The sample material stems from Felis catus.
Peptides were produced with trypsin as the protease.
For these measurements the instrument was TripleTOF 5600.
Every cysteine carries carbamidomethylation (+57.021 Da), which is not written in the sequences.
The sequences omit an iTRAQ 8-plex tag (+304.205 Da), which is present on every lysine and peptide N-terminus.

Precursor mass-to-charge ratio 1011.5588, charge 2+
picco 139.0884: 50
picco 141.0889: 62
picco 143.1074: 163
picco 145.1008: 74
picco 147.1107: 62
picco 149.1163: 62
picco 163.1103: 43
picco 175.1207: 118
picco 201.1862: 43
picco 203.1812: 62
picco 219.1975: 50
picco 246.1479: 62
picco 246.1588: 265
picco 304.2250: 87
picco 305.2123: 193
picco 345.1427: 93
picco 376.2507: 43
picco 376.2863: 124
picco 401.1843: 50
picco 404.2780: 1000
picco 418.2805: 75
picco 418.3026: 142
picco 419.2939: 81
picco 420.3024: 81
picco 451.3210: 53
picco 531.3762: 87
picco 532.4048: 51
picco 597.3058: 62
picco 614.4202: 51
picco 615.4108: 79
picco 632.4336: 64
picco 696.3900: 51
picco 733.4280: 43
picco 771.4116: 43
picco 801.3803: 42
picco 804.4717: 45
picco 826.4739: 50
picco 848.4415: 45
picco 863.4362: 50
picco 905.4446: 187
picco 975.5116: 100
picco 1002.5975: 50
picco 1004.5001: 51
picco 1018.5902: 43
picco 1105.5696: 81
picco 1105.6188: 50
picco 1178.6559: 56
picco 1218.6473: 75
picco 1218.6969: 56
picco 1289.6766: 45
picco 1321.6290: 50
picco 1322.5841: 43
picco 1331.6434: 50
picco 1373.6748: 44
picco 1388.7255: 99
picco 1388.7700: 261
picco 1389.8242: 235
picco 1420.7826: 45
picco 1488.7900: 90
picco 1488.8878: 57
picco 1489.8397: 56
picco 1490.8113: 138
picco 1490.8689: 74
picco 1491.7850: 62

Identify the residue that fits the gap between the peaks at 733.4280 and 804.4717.
A residue mass of 71.0371, that of alanine (A), matches the observed gap of 71.0437.

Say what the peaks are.
- y1, 175.1207
- y2, 246.1588
- y8, 848.4415
- y9, 905.4446
- y10, 1004.5001
- y11, 1105.5696
- y12, 1218.6473
- y13, 1289.6766
- b1, 404.2780
- b4, 733.4280
- b5, 804.4717
- b7, 1018.5902
- a1, 376.2863
- int. PTMA, 401.1843
- tag ion, 305.2123

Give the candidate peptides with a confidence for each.
VPTMALTVGVGTVMDAR
Certainty: 99%
Alternatives: none

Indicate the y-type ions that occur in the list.
y1, y2, y8, y9, y10, y11, y12 and y13.